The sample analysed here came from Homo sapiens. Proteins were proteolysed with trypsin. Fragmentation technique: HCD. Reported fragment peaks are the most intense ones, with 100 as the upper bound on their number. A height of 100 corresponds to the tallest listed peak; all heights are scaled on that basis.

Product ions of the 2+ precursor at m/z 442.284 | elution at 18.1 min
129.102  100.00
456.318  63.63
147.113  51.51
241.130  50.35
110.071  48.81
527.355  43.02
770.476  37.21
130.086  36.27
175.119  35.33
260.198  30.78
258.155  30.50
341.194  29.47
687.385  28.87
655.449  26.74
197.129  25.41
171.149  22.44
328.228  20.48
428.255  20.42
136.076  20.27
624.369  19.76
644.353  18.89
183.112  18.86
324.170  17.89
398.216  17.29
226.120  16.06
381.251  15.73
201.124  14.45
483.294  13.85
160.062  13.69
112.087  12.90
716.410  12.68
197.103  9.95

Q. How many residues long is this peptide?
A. 8 residues long.

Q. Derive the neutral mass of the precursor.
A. First m/z − 1.00728, then × 2: 882.553 Da.

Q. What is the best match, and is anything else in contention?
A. LDKAPVLK, probability 99%

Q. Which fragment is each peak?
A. 129.102: y1-H2O, 130.086: y1-NH3, 147.113: y1, 201.124: a2, 260.198: y2, 328.228: y6²⁺, 381.251: internal APVL, 428.255: b4, 456.318: y4, 527.355: y5, 624.369: b6, 655.449: y6, 770.476: y7

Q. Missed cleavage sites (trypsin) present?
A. Yes, 1: after K3.

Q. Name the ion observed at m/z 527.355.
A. You are looking at y5 at m/z 527.355, which corresponds to the last 5 residues (APVLK), charge 1+.